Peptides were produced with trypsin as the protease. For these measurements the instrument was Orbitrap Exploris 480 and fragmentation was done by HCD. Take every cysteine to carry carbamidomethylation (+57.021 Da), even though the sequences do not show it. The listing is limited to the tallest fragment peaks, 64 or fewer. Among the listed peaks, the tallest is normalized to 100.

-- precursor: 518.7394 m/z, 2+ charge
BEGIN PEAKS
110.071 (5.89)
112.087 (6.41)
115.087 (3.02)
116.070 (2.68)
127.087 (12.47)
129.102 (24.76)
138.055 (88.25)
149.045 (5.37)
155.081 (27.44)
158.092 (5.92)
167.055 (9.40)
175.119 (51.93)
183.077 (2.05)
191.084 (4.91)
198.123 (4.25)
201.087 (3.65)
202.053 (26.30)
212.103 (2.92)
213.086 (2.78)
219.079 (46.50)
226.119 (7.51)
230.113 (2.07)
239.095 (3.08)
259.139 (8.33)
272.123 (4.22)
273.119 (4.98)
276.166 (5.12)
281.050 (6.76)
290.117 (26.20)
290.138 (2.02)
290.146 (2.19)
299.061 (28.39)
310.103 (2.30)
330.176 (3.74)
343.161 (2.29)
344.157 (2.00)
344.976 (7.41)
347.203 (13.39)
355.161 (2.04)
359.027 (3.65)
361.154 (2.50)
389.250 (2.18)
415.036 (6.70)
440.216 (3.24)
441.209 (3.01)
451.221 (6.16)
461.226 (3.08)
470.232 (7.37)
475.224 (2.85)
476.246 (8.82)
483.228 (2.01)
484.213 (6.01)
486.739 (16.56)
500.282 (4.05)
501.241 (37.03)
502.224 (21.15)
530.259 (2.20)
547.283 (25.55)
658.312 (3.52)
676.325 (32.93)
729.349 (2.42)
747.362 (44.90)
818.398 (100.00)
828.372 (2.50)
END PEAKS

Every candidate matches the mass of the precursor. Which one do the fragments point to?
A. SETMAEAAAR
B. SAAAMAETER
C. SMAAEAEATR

SMAAEAEATR, choice C. For the b and y ions, the match counts are 3 for A, 3 for B and 12 for C.

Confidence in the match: 0.99
Assignments: 175.119 is y(1) +R, 276.166 is y(2) +T, 347.203 is y(3) +A, 476.246 is y(4) +E, 547.283 is y(5) +A, 676.325 is y(6) +E, 747.362 is y(7) +A, 818.398 is y(8) +A, 475.224 is y(9)^2 +M, 219.079 is b(2) +SM, 290.117 is b(3) +A, 361.154 is b(4) +A, 158.092 is y(1)-17, 259.139 is y(2)-17, 330.176 is y(3)-17, 530.259 is y(5)-17, 658.312 is y(6)-18, 729.349 is y(7)-18, 191.084 is a(2), 183.077 is internal AE-18, 201.087 is internal AE, 272.123 is internal AAE, 343.161 is internal AAEA, 112.087 is immonium R-17